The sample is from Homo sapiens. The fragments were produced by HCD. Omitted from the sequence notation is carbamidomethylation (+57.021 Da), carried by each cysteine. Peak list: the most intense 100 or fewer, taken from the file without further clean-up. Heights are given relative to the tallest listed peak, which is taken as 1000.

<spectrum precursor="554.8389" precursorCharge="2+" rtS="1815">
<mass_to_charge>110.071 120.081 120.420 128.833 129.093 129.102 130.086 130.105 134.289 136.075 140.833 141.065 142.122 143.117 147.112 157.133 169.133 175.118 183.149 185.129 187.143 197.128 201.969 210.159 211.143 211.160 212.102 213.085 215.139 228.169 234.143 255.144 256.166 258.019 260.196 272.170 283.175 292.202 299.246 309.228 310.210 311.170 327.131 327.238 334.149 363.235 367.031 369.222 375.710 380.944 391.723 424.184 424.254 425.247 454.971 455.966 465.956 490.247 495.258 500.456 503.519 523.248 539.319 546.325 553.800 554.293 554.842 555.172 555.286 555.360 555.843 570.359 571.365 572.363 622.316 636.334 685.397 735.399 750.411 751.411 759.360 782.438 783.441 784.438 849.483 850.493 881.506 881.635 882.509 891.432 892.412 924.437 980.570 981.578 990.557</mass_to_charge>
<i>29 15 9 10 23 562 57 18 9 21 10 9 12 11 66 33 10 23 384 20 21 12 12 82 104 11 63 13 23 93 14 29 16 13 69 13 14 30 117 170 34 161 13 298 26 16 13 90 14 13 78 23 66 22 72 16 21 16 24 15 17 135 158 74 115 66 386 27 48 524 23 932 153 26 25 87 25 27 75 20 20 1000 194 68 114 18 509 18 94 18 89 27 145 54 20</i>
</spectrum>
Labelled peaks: y1 (147.11), y2 (260.20), y5 (570.36), y7 (782.44), y7²⁺ (391.72), y8 (881.51), y9 (980.57), b2 (228.17), b3 (327.24), b5 (539.32), b7 (750.41), b7²⁺ (375.71), b8 (849.48), b8²⁺ (425.25), y1-H2O (129.10), y1-NH3 (130.09), b2-H2O (210.16), b2-NH3 (211.14), b3-H2O (309.23), b3-NH3 (310.21), a3 (299.25), prec-NH3²⁺ (546.33), prec²⁺ (554.84), internal VP-CO (169.13), internal VP (197.13), internal PN (212.10), internal PD (213.09), internal PNV (311.17), internal DPN (327.13), internal PDPN (424.18), internal PNVI (424.25), internal PDPNV (523.25), internal PDPNVI (636.33), y1-H2O 13C (130.11), b2-H2O 13C (211.16), y5 13C (571.37), y5 13C2 (572.36), b7 13C (751.41), y7 13C (783.44), y7 13C2 (784.44), b8 13C (850.49), y8 13C (882.51), y9 13C (981.58)
What it could be:
1. KVVPDPNVIK, 99%
Modified residues: none | Mass error: -1.8 ppm | Explained intensity: 74% | Bonds covered: 7 of 9 | Order taken from the database: P4-D5, P6-N7